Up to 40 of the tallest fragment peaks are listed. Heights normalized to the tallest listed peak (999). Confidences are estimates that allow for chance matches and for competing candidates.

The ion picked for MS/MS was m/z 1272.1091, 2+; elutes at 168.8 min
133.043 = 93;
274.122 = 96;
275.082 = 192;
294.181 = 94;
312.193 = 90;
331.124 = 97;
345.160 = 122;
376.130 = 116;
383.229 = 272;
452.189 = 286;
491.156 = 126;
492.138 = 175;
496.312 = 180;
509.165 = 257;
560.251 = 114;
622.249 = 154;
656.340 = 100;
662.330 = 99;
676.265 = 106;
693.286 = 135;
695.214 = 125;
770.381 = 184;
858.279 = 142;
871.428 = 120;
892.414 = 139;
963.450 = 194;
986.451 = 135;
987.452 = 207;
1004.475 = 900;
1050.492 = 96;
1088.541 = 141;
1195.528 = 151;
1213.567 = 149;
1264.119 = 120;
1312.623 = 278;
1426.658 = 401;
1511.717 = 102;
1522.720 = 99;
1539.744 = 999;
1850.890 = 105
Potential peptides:
1. ADHQPLTEASYVNIPTIALC[Carbamidomethyl]NTD [0.50]
2. ADHQPLTEASYVNLPTIALC[Carbamidomethyl]NTD [0.50]
Labelled peaks, assuming the first: y4 (509.165) | y5 (622.249) | y6 (693.286) | y9 (1004.475) | b4 (452.189) | b6 (662.330) | b8 (892.414) | b9 (963.450) | b10 (1050.492) | b11 (1213.567) | b12 (1312.623) | b13 (1426.658) | b14 (1539.744) | b14^2 (770.381) | y3-18 (331.124) | y4-18 (491.156) | y4-17 (492.138) | y6-17 (676.265) | y9-18 (986.451) | y9-17 (987.452) | b11-18 (1195.528) | b14-17 (1522.720) | LC[Carbamidomethyl] internal (274.122) | C[Carbamidomethyl]N internal (275.082) | PLT-18 internal (294.181) | PLT internal (312.193) | ALC[Carbamidomethyl] internal (345.160) | C[Carbamidomethyl]NT internal (376.130) | PTIA internal (383.229) | PTIAL internal (496.312) | PTIALC[Carbamidomethyl] internal (656.340) | Imm-C(cam) (133.043)

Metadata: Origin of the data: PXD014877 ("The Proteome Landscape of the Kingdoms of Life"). Experimental condition: organism: Gallus gallus; fraction: high-pH fraction 7. Enzyme: trypsin. Fragment spectra were generated by HCD and measured on Q Exactive.